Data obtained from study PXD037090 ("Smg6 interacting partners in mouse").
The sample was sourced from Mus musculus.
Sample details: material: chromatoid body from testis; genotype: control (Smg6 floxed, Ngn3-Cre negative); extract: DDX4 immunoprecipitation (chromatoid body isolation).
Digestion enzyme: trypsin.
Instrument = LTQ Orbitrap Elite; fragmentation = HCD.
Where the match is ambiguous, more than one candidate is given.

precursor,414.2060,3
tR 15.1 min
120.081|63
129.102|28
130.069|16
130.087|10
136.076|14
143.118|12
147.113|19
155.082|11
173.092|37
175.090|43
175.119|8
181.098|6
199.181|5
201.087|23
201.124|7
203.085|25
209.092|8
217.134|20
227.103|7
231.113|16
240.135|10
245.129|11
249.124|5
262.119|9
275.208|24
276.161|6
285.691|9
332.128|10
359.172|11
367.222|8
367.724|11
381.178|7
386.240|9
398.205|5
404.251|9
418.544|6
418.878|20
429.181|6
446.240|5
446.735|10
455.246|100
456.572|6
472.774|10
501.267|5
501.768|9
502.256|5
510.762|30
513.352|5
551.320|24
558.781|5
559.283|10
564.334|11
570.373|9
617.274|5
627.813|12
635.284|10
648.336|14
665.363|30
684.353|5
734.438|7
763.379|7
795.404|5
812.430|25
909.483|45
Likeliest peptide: MAEPFNFEKK (confidence 0.99)
Formula: C57H85N13O16S
Theoretical neutral mass: 1239.5958 Da
Mass error: +0.3 ppm
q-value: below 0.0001
Source protein: Tudor domain-containing protein 1 (Tdrd1, Q99MV1)
Protein positions: 14-23
Taxon: Mus musculus
Residues whose order the peaks leave open: M1-A2
Annotation:
147.113: y1
275.208: y2
404.251: y3
551.320: y4
276.161: y4++
665.363: y5
812.430: y6
909.483: y7
455.246: y7++
203.085: b2
332.128: b3
429.181: b4
129.102: y1-H2O
130.087: y1-NH3
386.240: y3-H2O
648.336: y5-NH3
795.404: y6-NH3
398.205: y6-NH3++
446.240: y7-H2O++
446.735: y7-NH3++
510.762: y8-H2O++
175.090: a2
173.092: int AE-CO
201.087: int AE
209.092: int EP-H2O
217.134: int PF-CO
227.103: int EP
245.129: int PF
262.119: int FN
359.172: int PFN
635.284: int PFNFE
763.379: int PFNFEK
120.081: Imm-F